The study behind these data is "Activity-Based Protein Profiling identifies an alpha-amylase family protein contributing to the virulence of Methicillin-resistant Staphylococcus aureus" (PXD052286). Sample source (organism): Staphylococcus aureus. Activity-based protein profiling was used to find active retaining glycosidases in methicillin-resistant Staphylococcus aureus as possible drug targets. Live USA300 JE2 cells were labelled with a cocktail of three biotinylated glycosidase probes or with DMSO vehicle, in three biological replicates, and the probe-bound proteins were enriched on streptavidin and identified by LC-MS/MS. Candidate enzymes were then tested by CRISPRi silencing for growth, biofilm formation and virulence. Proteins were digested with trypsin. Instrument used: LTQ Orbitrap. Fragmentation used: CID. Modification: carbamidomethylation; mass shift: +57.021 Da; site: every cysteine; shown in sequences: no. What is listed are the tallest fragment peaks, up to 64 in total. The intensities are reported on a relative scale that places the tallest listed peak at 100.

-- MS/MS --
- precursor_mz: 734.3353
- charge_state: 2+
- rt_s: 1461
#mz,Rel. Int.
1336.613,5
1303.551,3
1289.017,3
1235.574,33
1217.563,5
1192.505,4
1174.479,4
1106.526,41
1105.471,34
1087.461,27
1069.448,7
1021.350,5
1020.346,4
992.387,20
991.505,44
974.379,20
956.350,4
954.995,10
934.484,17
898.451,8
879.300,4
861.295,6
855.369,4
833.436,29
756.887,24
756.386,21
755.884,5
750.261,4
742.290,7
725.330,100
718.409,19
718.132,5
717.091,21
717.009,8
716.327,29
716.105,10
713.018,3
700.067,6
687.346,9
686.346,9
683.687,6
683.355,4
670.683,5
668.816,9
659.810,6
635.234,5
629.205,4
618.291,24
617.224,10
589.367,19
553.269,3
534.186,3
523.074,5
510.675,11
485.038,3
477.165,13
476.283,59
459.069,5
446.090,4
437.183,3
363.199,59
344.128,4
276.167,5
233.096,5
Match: MTEDGTDEIISTR
Confidence in the match: 99%
Chemical formula: C58H98N16O26S | Bond coverage: 11 of 12 | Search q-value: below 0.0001 | Protein: Global transcriptional regulator Spx (spx, P60378) | Protein's organism: Staphylococcus aureus | Residues whose order the peaks leave open: T12-R13
Marked peaks: {"725.330": "prec-18(2+)", "363.199": "y3", "476.283": "y4", "991.505": "y9", "1106.526": "y10", "1105.471": "b10", "1235.574": "y11", "833.436": "y7", "1087.461": "b10-18", "618.291": "y11(2+)", "992.387": "b9", "974.379": "b9-18", "718.409": "y6", "589.367": "y5", "934.484": "y8", "477.165": "b4", "617.224": "b6-18", "668.816": "y12(2+)", "861.295": "b8-18", "659.810": "y12-18(2+)", "635.234": "b6", "276.167": "y2", "1217.563": "y11-18", "233.096": "b2", "1336.613": "y12", "750.261": "b7", "879.300": "b8", "344.128": "b3-18", "1192.505": "b11", "534.186": "b5"}